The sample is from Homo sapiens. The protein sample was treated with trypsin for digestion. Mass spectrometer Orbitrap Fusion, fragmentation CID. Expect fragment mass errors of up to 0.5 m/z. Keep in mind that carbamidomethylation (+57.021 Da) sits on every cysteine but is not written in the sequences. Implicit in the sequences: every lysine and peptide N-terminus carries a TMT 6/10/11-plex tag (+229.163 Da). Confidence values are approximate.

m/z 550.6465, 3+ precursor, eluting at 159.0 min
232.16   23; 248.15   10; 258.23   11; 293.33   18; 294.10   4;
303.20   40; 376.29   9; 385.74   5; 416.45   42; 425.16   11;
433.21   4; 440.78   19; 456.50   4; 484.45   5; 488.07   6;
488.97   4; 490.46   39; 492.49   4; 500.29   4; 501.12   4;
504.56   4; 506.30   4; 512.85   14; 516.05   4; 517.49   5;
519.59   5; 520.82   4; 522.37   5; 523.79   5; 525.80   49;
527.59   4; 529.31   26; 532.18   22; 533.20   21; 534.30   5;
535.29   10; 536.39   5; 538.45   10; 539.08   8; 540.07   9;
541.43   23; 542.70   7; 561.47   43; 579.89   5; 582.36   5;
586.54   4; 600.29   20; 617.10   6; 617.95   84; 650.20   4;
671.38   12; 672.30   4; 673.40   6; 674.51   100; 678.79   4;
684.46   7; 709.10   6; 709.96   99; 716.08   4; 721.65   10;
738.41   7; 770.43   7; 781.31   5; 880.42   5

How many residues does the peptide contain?
The peptide has 14 residues.

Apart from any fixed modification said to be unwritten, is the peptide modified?
No, nothing to report.

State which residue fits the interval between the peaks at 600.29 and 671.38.
The separation is 71.09, consistent with alanine (A) at residue mass 71.04.

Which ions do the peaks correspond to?
m/z 232.16: y2
m/z 303.20: y3
m/z 416.45: y4
m/z 529.31: y5
m/z 600.29: y6
m/z 671.38: y7
m/z 770.43: y8
m/z 385.74: y8++
m/z 781.31: b5
m/z 880.42: b6
m/z 440.78: b6++
m/z 490.46: b7++
m/z 525.80: b8++
m/z 561.47: b9++
m/z 617.95: b10++
m/z 674.51: b11++
m/z 709.96: b12++
m/z 738.41: b13++
m/z 582.36: y6-H2O
m/z 672.30: y7 isotope

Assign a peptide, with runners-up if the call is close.
* SFEGMVVAALLAGR (99%)

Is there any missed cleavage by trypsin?
The peptide contains none.

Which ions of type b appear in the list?
b5, b6, b7, b8, b9, b10, b11, b12 and b13.

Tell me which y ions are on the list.
y2, y3, y4, y5, y6, y7 and y8.